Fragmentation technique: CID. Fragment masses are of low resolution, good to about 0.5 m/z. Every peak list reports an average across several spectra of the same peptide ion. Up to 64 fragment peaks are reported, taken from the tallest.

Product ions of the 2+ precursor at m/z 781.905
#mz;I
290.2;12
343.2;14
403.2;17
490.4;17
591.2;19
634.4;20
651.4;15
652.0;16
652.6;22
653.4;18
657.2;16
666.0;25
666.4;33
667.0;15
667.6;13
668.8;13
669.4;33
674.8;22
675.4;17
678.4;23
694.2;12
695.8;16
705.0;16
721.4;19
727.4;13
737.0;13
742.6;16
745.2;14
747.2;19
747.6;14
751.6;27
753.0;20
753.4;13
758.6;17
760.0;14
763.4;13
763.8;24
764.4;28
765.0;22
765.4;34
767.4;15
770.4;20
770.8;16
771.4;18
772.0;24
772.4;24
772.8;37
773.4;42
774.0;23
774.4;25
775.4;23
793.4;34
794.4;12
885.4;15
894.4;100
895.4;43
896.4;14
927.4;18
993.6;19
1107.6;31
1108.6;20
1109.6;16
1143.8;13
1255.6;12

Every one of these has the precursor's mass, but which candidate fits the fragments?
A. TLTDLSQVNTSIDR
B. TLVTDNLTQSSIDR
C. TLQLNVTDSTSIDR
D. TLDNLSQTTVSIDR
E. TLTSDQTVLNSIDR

C (TLQLNVTDSTSIDR). The b and y ions that match come to 6 for A, 5 for B, 14 for C, 5 for D and 5 for E.

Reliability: confident
Fragment matches: {"894.4": "y8", "895.4": "y8 isotope", "772.8": "prec-H2O++", "793.4": "y7", "669.4": "b6", "1107.6": "y10", "678.4": "y6", "770.4": "b7", "1108.6": "y10 isotope", "993.6": "y9", "591.2": "y5", "490.4": "y4", "403.2": "y3", "651.4": "b6-H2O", "885.4": "b8", "343.2": "b3", "753.4": "b7-NH3", "1255.6": "b12-H2O", "794.4": "y7 isotope", "290.2": "y2"}